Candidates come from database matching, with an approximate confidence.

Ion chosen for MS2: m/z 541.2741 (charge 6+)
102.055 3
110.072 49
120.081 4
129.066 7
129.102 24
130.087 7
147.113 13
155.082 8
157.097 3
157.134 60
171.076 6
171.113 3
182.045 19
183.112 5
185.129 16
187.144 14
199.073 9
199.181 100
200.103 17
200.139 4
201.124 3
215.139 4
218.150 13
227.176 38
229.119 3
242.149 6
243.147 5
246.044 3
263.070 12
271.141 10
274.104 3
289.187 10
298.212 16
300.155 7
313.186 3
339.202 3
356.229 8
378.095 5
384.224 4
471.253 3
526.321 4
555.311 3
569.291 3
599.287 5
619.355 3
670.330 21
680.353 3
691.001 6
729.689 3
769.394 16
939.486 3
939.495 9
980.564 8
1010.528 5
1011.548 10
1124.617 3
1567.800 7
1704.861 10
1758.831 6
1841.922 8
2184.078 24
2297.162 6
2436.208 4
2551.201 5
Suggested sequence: LIAIDM(ox)DGTLLNDHHEVTEEVRDALHAAK
Chance of being right: 99%
PTMs: oxidation on M6; Molecular formula: C138H224N40O48S; Error: -0.9 ppm; Matched intensity: 68%; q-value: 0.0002; Measured neutral mass: 3241.601 Da
Annotation: 147.11: y1, 218.15: y2, 289.19: y3, 980.56: y9, 555.31: y10(2+), 1567.80: y14, 1704.86: y15, 1841.92: y16, 691.00: y18(3+), 2184.08: y19, 2297.16: y20, 227.18: b2, 298.21: b3, 526.32: b5, 129.10: y1-H2O, 130.09: y1-NH3, 200.14: y2-H2O, 201.12: y2-NH3, 199.18: a2, 157.13: int(IA-CO), 185.13: int(IA), 187.14: int(TL-CO), 215.14: int(TL), 229.12: int(ID), 263.07: int(DM(ox)), 274.10: int(DGT), 300.16: int(AID), 378.10: int(DM(ox)D), 102.06: immonium E, 110.07: immonium H

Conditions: Sample source (organism): Bacillus subtilis subsp. subtilis str. 168. Conditions of this sample: strain: 168. Digestion: trypsin. The experiment used Q Exactive as its mass spectrometer.